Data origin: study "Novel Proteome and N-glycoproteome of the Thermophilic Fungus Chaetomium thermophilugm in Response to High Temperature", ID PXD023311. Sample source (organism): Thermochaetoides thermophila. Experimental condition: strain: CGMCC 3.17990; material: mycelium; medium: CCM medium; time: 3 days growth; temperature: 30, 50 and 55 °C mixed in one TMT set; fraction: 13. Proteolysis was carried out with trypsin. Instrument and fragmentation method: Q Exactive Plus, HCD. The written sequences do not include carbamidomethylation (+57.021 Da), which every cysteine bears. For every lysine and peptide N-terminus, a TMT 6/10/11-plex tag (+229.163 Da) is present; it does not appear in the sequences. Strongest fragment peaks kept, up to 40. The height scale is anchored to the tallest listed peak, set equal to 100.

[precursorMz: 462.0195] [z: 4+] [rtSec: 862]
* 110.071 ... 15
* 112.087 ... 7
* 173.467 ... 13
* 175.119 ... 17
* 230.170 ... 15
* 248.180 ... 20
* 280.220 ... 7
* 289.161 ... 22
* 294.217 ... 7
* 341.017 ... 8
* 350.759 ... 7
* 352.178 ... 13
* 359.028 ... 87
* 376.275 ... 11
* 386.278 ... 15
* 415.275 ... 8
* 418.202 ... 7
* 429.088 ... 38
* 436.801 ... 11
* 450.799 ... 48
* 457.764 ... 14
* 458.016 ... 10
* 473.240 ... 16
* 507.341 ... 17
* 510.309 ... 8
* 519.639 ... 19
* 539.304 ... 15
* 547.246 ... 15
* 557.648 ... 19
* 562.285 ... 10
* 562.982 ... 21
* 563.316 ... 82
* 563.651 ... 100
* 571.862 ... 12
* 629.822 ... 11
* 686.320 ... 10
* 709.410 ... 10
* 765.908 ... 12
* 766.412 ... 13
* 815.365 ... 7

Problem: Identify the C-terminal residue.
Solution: Arginine, i.e. R.

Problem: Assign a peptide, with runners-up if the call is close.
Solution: KLAELEREENR, confident

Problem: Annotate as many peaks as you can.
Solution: immonium R-NH3 at 112.087, y(1) at 175.119, whole tag at 230.170, y(2) at 289.161, b(1)^2 at 294.217, b(2)^2 at 350.759, y(5)^2 at 352.178, b(3)^2 at 386.278, y(3) at 418.202, b(4)^2 at 450.799, precursor-NH3^4 at 457.764, precursor-NH3^4 13C at 458.016, y(7)^2 at 473.240, b(5)^2 at 507.341, b(9)^3 at 519.639, y(4) at 547.246, b(10)^3 at 557.648, b(6)^2 at 571.862, y(10)^2 at 629.822, y(5)-NH3 at 686.320, y(6)-NH3 at 815.365

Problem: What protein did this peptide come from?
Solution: Hsp90 chaperone protein kinase-targeting subunit (CTHT_0026190, G0S6B8, Chaetomium thermophilum), residues 174 to 184.

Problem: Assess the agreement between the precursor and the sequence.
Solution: The deviation from the calculated m/z of 462.0203 is -1.8 ppm.

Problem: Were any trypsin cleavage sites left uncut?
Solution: Missed sites: 2, after K1 and R7.

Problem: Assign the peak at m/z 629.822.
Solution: The identity of the m/z 629.822 peak is y(10)^2: the last 10 residues (LAELEREENR), charge 2+.